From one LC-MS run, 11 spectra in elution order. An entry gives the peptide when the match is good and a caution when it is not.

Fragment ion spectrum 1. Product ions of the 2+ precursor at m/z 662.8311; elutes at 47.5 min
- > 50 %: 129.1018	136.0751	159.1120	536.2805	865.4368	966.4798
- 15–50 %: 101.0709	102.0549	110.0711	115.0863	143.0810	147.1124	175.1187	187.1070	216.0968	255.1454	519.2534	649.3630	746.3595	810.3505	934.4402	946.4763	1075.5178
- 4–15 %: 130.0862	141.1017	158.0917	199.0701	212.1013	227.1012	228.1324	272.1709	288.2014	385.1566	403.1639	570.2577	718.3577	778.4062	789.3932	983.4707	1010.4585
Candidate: AASQTSELPYTR isolated at M+1
How sure: 0.99
Observed mass: 1323.648 Da (M+1 peak)
Order not shown by the fragments: S3-Q4, P9-T11
Assigned peaks: 536.2805 -> y4, 966.4798 -> y8, 136.0751 -> Y immonium, 865.4368 -> y7, 175.1187 -> y1, 115.0863 -> a2, 649.3630 -> y5, 216.0968 -> int. SQ, 102.0549 -> E immonium, 101.0709 -> Q immonium, 519.2534 -> y4-NH3, 143.0810 -> b2, 778.4062 -> y6, 212.1013 -> b3-H2O, 158.0917 -> y1-NH3

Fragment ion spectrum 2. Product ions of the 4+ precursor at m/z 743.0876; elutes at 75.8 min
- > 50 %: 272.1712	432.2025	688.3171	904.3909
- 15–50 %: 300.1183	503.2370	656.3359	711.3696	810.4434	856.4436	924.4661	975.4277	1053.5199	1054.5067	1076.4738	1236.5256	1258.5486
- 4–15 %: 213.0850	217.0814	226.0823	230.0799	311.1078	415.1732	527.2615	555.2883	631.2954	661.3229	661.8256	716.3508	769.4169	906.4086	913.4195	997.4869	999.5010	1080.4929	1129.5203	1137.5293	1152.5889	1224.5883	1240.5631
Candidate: AGIKPEDVNEVYM(+15.99)GNVC(+57.02)TASEGQAPC(+57.02)R isolated at M+1
How sure: 0.95
Observed mass: 2968.321 Da (M+1 peak)
Order not shown by the fragments: A1-D7, Y12-C17, S20-E21, P25-R27
Assigned peaks: 688.3171 -> y6, 432.2025 -> y3, 904.3909 -> y8, 810.4434 -> b8, 503.2370 -> y4, 1053.5199 -> b10, 975.4277 -> y9, 711.3696 -> b7, 1076.4738 -> y10, 924.4661 -> b9, 527.2615 -> b10++, 1152.5889 -> b11, 415.1732 -> y3-NH3, 631.2954 -> y5, 217.0814 -> int. SE

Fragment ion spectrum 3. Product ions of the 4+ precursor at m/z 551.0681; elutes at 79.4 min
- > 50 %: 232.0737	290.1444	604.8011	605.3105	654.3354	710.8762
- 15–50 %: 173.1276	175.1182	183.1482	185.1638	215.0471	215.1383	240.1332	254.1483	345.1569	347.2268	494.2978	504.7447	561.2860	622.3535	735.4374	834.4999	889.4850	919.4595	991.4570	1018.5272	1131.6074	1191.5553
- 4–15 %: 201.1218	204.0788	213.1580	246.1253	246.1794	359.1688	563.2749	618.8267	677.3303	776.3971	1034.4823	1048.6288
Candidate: LEKPISNEGK(+57.02)TLVIQFTVK
How sure: 0.20
Also possible: LEK(+57.02)PISNEGKTLVIQFTVK (confidence 0.20)
Observed mass: 2200.243 Da
Assigned peaks for the leading candidate: 735.4374 -> y6, 622.3535 -> y5, 494.2978 -> y4, 215.1383 -> a2, 347.2268 -> y3, 834.4999 -> y7, 1048.6288 -> y9, 246.1794 -> y2, 618.8267 -> b11-H2O++

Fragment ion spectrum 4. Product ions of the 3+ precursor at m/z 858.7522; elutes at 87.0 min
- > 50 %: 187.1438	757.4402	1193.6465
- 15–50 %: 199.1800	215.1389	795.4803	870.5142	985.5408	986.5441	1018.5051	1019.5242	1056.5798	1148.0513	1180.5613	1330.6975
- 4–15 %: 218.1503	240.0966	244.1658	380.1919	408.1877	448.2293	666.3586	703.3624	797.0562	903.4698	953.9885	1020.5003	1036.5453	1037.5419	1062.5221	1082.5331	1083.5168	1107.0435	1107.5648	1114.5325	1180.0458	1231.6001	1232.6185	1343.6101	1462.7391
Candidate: TIMGSNSEYIM(+15.99)HHADIPVIIC(+57.02)R isolated at M+1
How sure: 0.75
Also possible: TIM(+15.99)GSNSEYIMHHADIPVIIC(+57.02)R isolated at M+1 (confidence 0.10)
Observed mass: 2573.235 Da (M+1 peak)
Assigned peaks for the leading candidate: 187.1438 -> a2, 757.4402 -> y6, 1193.6465 -> y10, 1056.5798 -> y9, 870.5142 -> y7, 215.1389 -> b2, 1330.6975 -> y11, 1148.0513 -> y20-CH4SO++, 986.5441 -> y8 isotope, 985.5408 -> y8, 1114.5325 -> y19++, 1082.5331 -> y19-CH4SO++, 448.2293 -> y3, 1180.0458 -> y20++

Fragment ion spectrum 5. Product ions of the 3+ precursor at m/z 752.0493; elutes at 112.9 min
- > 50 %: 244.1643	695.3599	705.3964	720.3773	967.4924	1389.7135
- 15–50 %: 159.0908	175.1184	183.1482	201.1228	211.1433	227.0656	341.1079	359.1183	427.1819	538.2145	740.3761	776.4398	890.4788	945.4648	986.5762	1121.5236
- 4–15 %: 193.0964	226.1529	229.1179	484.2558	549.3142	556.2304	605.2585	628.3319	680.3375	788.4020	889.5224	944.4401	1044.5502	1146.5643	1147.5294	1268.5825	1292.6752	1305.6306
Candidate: QDDITYKPPTGFPIWSYPK isolated at M+1
How sure: 0.90
Observed mass: 2253.126 Da (M+1 peak)
Order not shown by the fragments: Q1-D3, I4-K7, P8-F12, P13-I14, W15-Y17, P18-K19
Assigned peaks: 244.1643 -> y2, 1389.7135 -> y12, 695.3599 -> y12++, 890.4788 -> y7, 359.1183 -> b3, 159.0908 -> W immonium, 341.1079 -> b3-H2O, 227.0656 -> b2-NH3, 680.3375 -> y5, 944.4401 -> b8-NH3, 226.1529 -> y2-H2O, 484.2558 -> int. PIWS

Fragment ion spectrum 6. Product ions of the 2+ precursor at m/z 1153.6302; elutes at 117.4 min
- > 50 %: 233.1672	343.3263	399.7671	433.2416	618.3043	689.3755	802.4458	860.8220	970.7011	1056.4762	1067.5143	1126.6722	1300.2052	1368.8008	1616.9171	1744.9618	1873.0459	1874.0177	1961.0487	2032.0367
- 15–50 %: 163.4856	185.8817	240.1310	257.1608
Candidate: no peptide assigned
Observed mass: 2305.246 Da

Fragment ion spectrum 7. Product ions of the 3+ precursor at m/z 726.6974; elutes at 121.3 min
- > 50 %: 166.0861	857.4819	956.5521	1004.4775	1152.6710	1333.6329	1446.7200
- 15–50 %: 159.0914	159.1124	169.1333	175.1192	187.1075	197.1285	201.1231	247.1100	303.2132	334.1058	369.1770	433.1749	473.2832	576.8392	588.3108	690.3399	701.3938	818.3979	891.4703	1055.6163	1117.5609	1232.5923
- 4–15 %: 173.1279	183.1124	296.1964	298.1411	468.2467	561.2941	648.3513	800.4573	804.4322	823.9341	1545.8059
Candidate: VIESTDELGNDLSGVMTLQR isolated at M+1
How sure: 0.60
Observed mass: 2177.070 Da (M+1 peak)
Assigned peaks: 175.1192 -> y1, 891.4703 -> y8, 804.4322 -> y7, 648.3513 -> y5

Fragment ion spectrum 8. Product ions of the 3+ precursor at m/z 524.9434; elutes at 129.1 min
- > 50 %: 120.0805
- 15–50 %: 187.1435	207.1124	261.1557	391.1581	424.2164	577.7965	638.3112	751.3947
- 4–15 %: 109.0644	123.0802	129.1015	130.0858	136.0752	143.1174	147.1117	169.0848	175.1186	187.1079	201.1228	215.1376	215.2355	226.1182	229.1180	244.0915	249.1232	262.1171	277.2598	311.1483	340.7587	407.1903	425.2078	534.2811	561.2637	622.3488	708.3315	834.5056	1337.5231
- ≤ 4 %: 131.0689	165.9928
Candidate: VAFNEFILDVYNK isolated at M+1
How sure: 0.99
Observed mass: 1571.808 Da (M+1 peak)
Order not shown by the fragments: V1-E5, D9-V10
Assigned peaks: 120.0805 -> F immonium, 751.3947 -> y6, 261.1557 -> y2, 424.2164 -> y3, 391.1581 -> int. FNE, 638.3112 -> y5, 136.0752 -> Y immonium, 129.1015 -> y1-H2O, 262.1171 -> int. FN, 229.1180 -> int. LD, 147.1117 -> y1, 561.2637 -> b5, 201.1228 -> int. LD-CO, 708.3315 -> b6, 244.0915 -> int. NE, 407.1903 -> y3-NH3, 130.0858 -> y1-NH3, 311.1483 -> y5-NH3++, 143.1174 -> a2

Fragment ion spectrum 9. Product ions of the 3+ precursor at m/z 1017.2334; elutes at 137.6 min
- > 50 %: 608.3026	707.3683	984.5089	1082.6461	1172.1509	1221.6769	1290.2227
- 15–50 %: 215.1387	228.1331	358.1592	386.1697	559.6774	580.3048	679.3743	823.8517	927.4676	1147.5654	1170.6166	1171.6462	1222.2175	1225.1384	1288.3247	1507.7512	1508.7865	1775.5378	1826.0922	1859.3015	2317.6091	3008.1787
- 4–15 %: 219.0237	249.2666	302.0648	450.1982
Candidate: LEDLHVLDVSGN(+0.98)RLEYLPITVANLNLK
How sure: 0.45
Also possible: LEDLHVLDVSGNRLEYLPITVANLNLK isolated at M+1 (confidence 0.15)
Observed mass: 3048.678 Da
Assigned peaks for the leading candidate: 608.3026 -> b5, 1172.1509 -> y21++, 707.3683 -> b6, 1221.6769 -> y22++, 1290.2227 -> y23++, 984.5089 -> b17++, 1082.6461 -> y10, 580.3048 -> a5, 358.1592 -> b3, 1225.1384 -> b22++, 228.1331 -> int. NL, 679.3743 -> a6, 215.1387 -> a2

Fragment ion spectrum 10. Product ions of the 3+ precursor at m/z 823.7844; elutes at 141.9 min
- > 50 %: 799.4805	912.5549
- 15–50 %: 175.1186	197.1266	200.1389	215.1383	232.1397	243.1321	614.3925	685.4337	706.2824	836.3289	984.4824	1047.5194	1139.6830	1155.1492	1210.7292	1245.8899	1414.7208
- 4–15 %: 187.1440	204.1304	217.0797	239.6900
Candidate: ELTDESLTLQQANLLNAVIVQR isolated at M+1
How sure: 0.90
Observed mass: 2468.331 Da (M+1 peak)
Order not shown by the fragments: E1-L2, T3-Q11, N13-L14, V18-Q21
Assigned peaks: 799.4805 -> y7, 912.5549 -> y8, 685.4337 -> y6, 1139.6830 -> y10, 1210.7292 -> y11, 614.3925 -> y5, 175.1186 -> y1, 984.4824 -> b9-H2O, 215.1383 -> a2, 243.1321 -> b2, 217.0797 -> int. TD

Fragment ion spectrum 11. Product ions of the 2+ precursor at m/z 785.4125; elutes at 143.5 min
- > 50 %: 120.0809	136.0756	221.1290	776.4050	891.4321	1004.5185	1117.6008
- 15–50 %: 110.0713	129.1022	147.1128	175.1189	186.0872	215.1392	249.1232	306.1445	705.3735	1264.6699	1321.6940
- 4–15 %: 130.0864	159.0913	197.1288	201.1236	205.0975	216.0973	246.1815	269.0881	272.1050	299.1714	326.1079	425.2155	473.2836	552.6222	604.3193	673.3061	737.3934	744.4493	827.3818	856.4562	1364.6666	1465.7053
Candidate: no confident match
Observed mass: 1568.810 Da

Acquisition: Material from Mytilus edulis was analysed. Conditions of this sample: material: digestive gland mitochondria; extract: phosphoprotein enrichment; treatment: normoxic control. Protein digestion was performed with trypsin. Instrument used: Q Exactive.